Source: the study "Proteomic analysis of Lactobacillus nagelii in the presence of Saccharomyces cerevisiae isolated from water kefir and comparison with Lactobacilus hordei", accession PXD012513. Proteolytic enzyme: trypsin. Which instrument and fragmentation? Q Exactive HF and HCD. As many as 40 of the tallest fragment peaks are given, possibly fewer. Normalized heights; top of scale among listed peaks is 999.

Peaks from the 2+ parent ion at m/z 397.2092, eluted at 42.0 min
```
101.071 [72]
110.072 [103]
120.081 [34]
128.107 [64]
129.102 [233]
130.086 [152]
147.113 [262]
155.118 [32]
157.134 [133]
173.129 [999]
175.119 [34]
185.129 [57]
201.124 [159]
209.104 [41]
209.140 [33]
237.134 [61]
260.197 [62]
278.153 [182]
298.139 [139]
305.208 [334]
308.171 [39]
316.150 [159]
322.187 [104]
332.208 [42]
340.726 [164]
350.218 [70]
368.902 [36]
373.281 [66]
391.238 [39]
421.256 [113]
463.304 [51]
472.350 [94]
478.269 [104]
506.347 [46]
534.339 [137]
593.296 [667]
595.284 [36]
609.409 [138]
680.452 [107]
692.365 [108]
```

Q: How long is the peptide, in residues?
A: 7 residues in total.

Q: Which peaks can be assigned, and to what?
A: y1-H2O at 129.102; y1-NH3 at 130.086; y1 at 147.113; a2 at 173.129; b2 at 201.124; y2 at 278.153; b3-H2O at 298.139; b3 at 316.150; y3 at 391.238; y4 at 478.269; y5 at 593.296; y6 at 692.365

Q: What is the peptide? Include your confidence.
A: TVDSLMK - firm
Probable co-eluting peptide: LAHVLLK (2+), giving b2 at 185.129; y2 at 260.197; b3 at 322.187; y3 at 373.281; b4 at 421.256; y4 at 472.350; b5 at 534.339; y5 at 609.409